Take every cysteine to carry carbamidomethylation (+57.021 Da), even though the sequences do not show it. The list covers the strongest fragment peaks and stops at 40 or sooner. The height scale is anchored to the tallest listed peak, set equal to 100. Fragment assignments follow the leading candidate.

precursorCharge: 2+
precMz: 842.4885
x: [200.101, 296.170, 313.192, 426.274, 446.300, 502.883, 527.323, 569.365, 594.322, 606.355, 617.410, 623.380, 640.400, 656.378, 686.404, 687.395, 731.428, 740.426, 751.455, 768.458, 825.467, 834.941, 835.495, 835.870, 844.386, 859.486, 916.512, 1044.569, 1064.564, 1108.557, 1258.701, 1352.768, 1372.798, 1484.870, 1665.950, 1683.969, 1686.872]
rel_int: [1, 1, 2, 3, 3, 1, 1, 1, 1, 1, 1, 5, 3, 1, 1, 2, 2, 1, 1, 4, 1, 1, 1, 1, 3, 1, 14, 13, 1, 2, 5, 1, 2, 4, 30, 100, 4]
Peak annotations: b2 (200.101); b3 (313.192); b4 (426.274); y4 (446.300); internal ILK[+86.0368]Q (569.365); b5-NH3 (623.380); b5 (640.400); y12++ (686.404); y7 (731.428); b6 (768.458); b7 (825.467); y8 (859.486); y9 (916.512); y10 (1044.569); b10-NH3 (1108.557); y11 (1258.701); y13 (1484.870); p (1683.969)
Suggested sequence: QAILK[+86.0368]QGQDGLLSVK
ID confidence: 90%
Mods: hydroxyisobutyrylation on K5 | Formula: C74H130N20O24 | Calculated mass: 1682.9567 Da | Precursor mass error: +3.4 ppm | Backbone bonds with an ion: 8 of 14 | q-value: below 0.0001 | Protein's organism: Mus musculus | Neutral mass: 1682.962 Da | Stretches of unproven order: Q1-A2, D9-L11, L12-K15

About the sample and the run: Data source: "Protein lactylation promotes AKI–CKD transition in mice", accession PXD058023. Sample organism: Mus musculus. The sample: material: kidney. Proteins were subjected to digestion with trypsin. The instrument in this experiment was timsTOF Pro. Note that fragments of known charge are reported as if singly charged.